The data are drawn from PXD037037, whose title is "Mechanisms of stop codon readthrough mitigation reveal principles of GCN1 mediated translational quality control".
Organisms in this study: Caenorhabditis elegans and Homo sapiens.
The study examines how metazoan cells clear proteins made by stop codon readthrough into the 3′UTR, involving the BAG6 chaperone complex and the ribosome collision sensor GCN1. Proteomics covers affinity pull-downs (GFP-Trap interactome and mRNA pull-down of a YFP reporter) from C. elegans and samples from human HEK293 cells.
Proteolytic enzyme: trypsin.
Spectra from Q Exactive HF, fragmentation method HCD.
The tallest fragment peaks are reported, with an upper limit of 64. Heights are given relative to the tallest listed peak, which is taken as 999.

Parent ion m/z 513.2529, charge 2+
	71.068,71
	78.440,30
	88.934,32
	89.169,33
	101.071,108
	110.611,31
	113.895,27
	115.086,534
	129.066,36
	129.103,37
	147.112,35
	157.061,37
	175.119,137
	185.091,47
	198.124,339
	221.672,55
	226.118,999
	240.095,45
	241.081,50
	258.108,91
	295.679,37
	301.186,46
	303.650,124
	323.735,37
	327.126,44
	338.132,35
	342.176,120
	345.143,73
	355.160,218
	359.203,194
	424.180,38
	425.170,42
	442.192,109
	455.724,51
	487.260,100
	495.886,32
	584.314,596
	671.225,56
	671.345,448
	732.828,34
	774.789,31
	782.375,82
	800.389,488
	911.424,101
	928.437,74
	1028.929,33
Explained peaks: 101.07 -> Imm-Q, 129.07 -> int GA, 175.12 -> y1, 185.09 -> int SP, 198.12 -> a2, 226.12 -> b2, 240.10 -> int QE-18, 258.11 -> int QE, 338.13 -> b3-17, 342.18 -> y3-17, 355.16 -> b3, 359.20 -> y3, 424.18 -> b4-18, 425.17 -> b4-17, 442.19 -> b4, 455.72 -> y9-18^2, 487.26 -> y5, 584.31 -> y6, 671.35 -> y7, 782.38 -> y8-18, 800.39 -> y8, 911.42 -> y9-17
Proposed sequence: PQESPGAPSR
Confidence in the match: 0.99
Modifications: none; Theoretical neutral mass: 1024.4938 Da; Mass error: -2.5 ppm; Bond coverage: 6 of 9; Protein: Protein FAM162A (FAM162A, Q96A26); Location: 44-53; Species: Homo sapiens; Observed mass: 1024.491 Da; Order not shown by the fragments: P1-Q2, G6-A7, P8-S9